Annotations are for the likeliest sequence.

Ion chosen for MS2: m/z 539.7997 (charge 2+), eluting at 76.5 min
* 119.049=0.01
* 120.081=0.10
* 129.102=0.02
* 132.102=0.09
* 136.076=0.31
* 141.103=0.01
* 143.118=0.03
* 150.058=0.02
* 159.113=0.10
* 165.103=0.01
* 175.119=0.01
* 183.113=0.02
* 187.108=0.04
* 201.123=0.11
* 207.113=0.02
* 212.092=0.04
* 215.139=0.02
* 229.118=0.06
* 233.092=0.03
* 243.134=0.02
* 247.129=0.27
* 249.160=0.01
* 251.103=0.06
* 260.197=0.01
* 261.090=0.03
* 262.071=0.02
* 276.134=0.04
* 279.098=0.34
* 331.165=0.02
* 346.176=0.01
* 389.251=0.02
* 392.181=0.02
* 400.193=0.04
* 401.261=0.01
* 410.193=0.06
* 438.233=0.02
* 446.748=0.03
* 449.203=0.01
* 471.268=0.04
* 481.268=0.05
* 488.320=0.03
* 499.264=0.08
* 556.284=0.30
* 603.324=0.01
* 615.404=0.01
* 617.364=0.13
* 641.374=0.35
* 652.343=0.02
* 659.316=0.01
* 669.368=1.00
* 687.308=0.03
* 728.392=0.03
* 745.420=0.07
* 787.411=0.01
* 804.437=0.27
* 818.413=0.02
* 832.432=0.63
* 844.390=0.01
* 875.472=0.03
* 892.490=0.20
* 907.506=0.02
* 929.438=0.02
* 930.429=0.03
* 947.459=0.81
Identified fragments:
| m/z | ion |
|---|---|
| 120.081 | imm(F) |
| 159.113 | a(2) |
| 175.119 | y(1) |
| 187.108 | b(2) |
| 389.251 | y(3) |
| 438.233 | y(7)-NH3^2 |
| 446.748 | y(7)^2 |
| 488.320 | y(4) |
| 617.364 | y(5) |
| 728.392 | y(6)-NH3 |
| 745.420 | y(6) |
| 892.490 | y(7) |
Potential peptides: {"SVFQEVTLR": "fairly high"}
Molecular formula: C48H79N13O15
Precursor error: +2.8 ppm
Intensity explained: 12%
Bond coverage: 6 of 8
From protein: Alpha/beta-tubulin-N-acetyltransferase 9 (NAT9, Q9BTE0)
Protein's organism: Homo sapiens
Order taken from the database: S1-V2, T7-L8

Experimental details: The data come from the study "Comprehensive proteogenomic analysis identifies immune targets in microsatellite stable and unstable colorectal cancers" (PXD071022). Material from Homo sapiens was analysed. Recorded for this sample: material: primary tumor tissue (colon); clinical group: colorectal adenocarcinoma; extract: HLA class I peptides (W6/32 immunoprecipitation). Protease treatment was omitted before the peptides were measured. Source instrument: Orbitrap Ascend.